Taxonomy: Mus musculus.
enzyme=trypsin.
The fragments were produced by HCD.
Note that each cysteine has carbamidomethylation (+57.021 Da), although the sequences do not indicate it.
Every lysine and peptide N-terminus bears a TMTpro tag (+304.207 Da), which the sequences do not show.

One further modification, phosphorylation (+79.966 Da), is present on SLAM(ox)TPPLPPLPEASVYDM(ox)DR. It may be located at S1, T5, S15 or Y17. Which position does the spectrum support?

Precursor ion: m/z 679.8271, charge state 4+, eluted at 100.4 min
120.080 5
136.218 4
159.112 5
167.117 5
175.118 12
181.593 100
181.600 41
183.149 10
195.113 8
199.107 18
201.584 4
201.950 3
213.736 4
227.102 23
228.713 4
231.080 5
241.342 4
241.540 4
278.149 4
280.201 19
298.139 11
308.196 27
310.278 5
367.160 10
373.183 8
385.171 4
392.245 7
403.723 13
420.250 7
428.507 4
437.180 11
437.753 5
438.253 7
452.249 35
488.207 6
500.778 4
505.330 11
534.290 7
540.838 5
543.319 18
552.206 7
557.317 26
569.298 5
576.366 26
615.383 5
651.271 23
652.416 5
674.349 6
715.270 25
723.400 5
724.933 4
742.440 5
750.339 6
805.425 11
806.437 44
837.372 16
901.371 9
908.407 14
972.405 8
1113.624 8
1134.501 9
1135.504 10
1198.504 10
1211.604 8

Supporting ion data: b_1 at 392.245, b_2 at 505.330 and b_3 at 576.366. Fit: T5, not S1. Modification at T5 explains y_7 at 901.371, y_8 at 972.405 and y_10 at 1198.504; modification at S15 does not. Placement on T5 fits y_5 at 715.270, y_7 at 901.371 and y_10 at 1198.504; placement on Y17 does not. Modified at T5: SLAM(ox)T(ph)PPLPPLPEASVYDM(ox)DR.

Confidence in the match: firm, 99%
Peak assignments: y_1 (175.118) | int(PEA) (298.139) | int(PPL) (308.196) | y_3-CH4SO (373.183) | int(PEAS) (385.171) | b_1 (392.245) | y_3 (437.180) | y_4-CH4SO (488.207) | b_2 (505.330) | int(PPLPE) (534.290) | y_4 (552.206) | b_3 (576.366) | int(PPLPPL) (615.383) | y_5-CH4SO (651.271) | y_5 (715.270) | b_4 (723.400) | y_6-CH4SO (750.339) | b_5-H3PO4 (806.437) | y_7-CH4SO (837.372) | y_7 (901.371) | y_8-CH4SO (908.407) | y_8 (972.405) | b_8-H3PO4 (1113.624) | y_10-CH4SO (1134.501) | y_10-CH4SO iso1 (1135.504) | y_10 (1198.504) | b_8 (1211.604)